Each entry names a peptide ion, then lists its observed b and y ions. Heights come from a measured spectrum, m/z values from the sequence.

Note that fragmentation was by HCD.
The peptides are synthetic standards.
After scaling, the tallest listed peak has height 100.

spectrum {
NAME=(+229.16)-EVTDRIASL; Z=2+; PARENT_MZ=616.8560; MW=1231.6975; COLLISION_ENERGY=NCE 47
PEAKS
132.102, 26 y1 | 219.134, 36 y2 | 290.171, 3 y3 | 359.213, 100 b1 | 415.732, 39 b5 2+ | 458.281, 70 b2 | 507.793, 5 b7 2+ | 551.309, 6 b8 2+
559.356, 54 y5 | 674.356, 62 b4 | 775.431, 5 y7 | 830.457, 3 b5 | 874.499, 10 y8
}

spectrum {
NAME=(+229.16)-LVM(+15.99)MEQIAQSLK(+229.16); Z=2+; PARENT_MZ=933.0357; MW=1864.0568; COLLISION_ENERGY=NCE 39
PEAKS
343.254, 100 b1 | 376.276, 68 y1 | 442.323, 60 b2 | 489.360, 21 y2 | 576.392, 33 y3 | 589.358, 8 b3 | 704.450, 18 y4 | 720.399, 3 b4
775.488, 32 y5 | 849.441, 4 b5 | 888.572, 10 y6 | 977.500, 6 b6 | 1016.630, 7 y7 | 1090.584, 3 b7 | 1145.673, 5 y8 | 1161.621, 2 b8
1276.713, 4 y9
}

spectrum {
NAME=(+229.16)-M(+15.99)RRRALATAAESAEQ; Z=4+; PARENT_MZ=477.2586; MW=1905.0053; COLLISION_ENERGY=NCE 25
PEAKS
147.076, 26 y1 | 276.119, 3 y2 | 448.601, 4 b10 3+ | 491.615, 14 b11 3+ | 520.626, 13 b12 3+ | 544.305, 47 b13 3+ | 587.319, 100 b14 3+ | 636.880, 1 b9 2+
672.398, 1 b10 2+ | 736.919, 4 b11 2+ | 765.411, 1 y14 2+ | 780.436, 3 b12 2+ | 815.954, 5 b13 2+
}

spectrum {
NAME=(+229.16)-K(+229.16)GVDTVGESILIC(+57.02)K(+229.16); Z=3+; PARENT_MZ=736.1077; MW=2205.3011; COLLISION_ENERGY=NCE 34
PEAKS
376.276, 79 y1 | 429.776, 86 b4 2+ | 480.300, 29 b5 2+ | 529.834, 29 b6 2+ | 536.306, 86 y2 | 558.345, 21 b7 2+ | 622.866, 57 b8 2+ | 649.390, 57 y3
666.382, 100 b9 2+ | 722.924, 43 b10 2+ | 762.474, 50 y4 | 779.466, 29 b11 2+ | 962.591, 7 y6 | 1148.655, 7 y8
}

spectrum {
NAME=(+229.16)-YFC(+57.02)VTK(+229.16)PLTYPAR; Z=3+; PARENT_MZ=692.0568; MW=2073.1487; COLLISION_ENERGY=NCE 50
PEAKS
175.119, 100 y1 | 343.209, 25 y3 | 393.234, 60 b1 | 506.272, 13 y4 | 540.302, 36 b2 | 607.320, 11 y5 | 629.357, 11 b6 2+ | 700.333, 43 b3
799.401, 17 b4 | 817.457, 17 y7 | 900.449, 11 b5
}

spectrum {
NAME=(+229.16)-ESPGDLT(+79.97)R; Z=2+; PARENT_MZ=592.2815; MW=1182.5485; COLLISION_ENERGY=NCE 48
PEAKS
175.119, 93 y1 | 359.213, 100 b1 | 446.245, 79 b2 | 543.298, 20 b3 | 600.319, 22 b4 | 715.346, 91 b5
}

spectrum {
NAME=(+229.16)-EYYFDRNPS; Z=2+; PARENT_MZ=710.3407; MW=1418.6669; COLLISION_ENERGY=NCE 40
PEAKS
203.103, 98 y2 | 317.146, 8 y3 | 359.213, 97 b1 | 473.247, 88 y4 | 522.276, 88 b2 | 552.272, 55 b6 2+ | 588.274, 10 y5 | 609.293, 14 b7 2+
657.819, 5 b8 2+ | 685.339, 100 b3 | 735.342, 14 y6 | 832.408, 36 b4 | 898.405, 16 y7 | 947.435, 88 b5 | 1061.469, 43 y8 | 1103.536, 6 b6
1217.579, 1 b7
}

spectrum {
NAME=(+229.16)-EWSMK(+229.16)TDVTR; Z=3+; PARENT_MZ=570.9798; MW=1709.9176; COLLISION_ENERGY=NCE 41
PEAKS
175.119, 92 y1 | 276.167, 12 y2 | 359.213, 54 b1 | 375.235, 97 y3 | 474.787, 3 y6 2+ | 490.262, 10 y4 | 540.308, 4 y7 2+ | 545.292, 21 b2
560.815, 20 b5 2+ | 583.824, 9 y8 2+ | 591.310, 12 y5 | 611.339, 6 b6 2+ | 632.324, 32 b3 | 668.852, 100 b7 2+ | 676.863, 19 y9 2+ | 718.386, 5 b8 2+
763.365, 13 b4 | 768.910, 13 b9 2+ | 948.568, 2 y6 | 1079.608, 2 y7 | 1166.640, 4 y8 | 1352.719, 3 y9
}

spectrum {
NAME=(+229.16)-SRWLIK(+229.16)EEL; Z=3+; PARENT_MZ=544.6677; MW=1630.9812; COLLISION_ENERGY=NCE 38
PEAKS
132.102, 38 y1 | 237.155, 89 b2 2+ | 317.202, 11 b1 | 330.195, 18 b3 2+ | 386.737, 22 b4 2+ | 443.279, 17 b5 2+ | 473.303, 17 b2 | 621.908, 9 b6 2+
658.400, 23 y8 2+ | 659.383, 14 b3 | 686.429, 12 b7 2+ | 747.445, 100 y4 | 772.467, 14 b4 | 860.529, 55 y5 | 885.551, 25 b5 | 973.613, 22 y6
1159.692, 11 y7
}

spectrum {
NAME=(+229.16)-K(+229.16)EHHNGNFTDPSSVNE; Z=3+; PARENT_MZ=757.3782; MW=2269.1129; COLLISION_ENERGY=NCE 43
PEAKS
148.060, 18 y1 | 262.103, 29 y2 | 358.739, 14 b2 2+ | 427.268, 32 b3 2+ | 495.798, 46 b4 2+ | 552.819, 48 b5 2+ | 581.330, 22 b6 2+ | 587.428, 18 b1
638.352, 84 b7 2+ | 711.886, 23 b8 2+ | 716.471, 24 b2 | 762.410, 12 b9 2+ | 819.923, 100 b10 2+ | 853.530, 33 b3 | 990.589, 8 b4
}

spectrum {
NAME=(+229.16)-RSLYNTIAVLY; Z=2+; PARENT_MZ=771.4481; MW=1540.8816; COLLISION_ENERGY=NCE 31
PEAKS
182.081, 3 y1 | 295.165, 9 y2 | 432.250, 1 b5 2+ | 482.774, 11 b6 2+ | 539.316, 23 b7 2+ | 574.835, 100 b8 2+ | 624.369, 57 b9 2+ | 680.911, 15 b10 2+
749.451, 1 b4 | 863.494, 1 b5 | 964.541, 4 b6 | 1077.625, 4 b7 | 1148.662, 15 b8 | 1247.731, 12 b9 | 1360.815, 1 b10
}

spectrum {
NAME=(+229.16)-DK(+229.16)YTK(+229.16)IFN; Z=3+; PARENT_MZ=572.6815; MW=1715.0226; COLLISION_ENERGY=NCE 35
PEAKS
133.061, 23 y1 | 280.129, 16 y2 | 345.197, 100 b1 | 351.731, 36 b2 2+ | 433.263, 34 b3 2+ | 483.787, 34 b4 2+ | 662.416, 30 b5 2+ | 686.424, 66 y7 2+
702.455, 7 b2 | 718.958, 16 b6 2+ | 750.471, 16 y4 | 851.519, 11 y5 | 966.566, 7 b4 | 1014.582, 11 y6
}